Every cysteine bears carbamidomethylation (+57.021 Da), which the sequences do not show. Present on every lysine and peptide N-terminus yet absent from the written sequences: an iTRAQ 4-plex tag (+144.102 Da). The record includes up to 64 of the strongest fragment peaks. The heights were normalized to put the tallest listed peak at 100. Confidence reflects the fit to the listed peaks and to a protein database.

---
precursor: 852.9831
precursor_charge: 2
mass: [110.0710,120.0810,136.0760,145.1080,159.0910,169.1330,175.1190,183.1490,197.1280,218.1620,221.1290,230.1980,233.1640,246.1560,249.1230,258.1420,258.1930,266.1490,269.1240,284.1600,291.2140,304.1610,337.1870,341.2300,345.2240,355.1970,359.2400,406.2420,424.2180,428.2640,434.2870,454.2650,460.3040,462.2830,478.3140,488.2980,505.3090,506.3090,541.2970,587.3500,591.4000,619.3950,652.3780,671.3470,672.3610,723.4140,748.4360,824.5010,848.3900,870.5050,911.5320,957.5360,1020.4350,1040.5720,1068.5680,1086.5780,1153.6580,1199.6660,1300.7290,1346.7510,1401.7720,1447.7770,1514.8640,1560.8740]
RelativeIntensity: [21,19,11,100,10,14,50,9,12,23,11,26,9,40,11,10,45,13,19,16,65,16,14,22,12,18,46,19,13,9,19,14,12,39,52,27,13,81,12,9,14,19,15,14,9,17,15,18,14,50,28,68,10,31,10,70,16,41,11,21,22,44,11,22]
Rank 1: ITFIESPVSAVIT[Formyl]R
Confidence: high
Elemental formula: C75[13C]3H129N18[15N]O23; Calculated monoisotopic mass: 1703.9580 Da; Precursor mass error: -3.7 ppm; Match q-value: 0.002; Protein: CUB and zona pellucida-like domain-containing protein 1 (Cuzd1, P70412); Residues: 342-355; Species: Mus musculus
Matched peaks:
  120.0810 imm F
  145.1080 whole tag
  169.1330 internal PV-28
  175.1190 y1
  197.1280 internal PV
  221.1290 internal TF-28
  230.1980 a1
  249.1230 internal TF
  258.1930 b1
  266.1490 internal SPV-18
  284.1600 internal SPV
  304.1610 y2
  341.2300 b2-18
  355.1970 internal PVSA
  359.2400 b2
  454.2650 internal PVSAV
  478.3140 a3
  488.2980 b3-18
  506.3090 b3
  587.3500 y5
  591.4000 a4
  619.3950 b4
  748.4360 b5
  870.5050 y8
  957.5360 y9
  1068.5680 y10-18
  1086.5780 y10
  1199.6660 y11
  1447.7770 y13

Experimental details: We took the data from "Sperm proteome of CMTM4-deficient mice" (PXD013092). The sample was sourced from Mus musculus. Peptides were produced with trypsin as the protease. Instrument of acquisition: Q Exactive.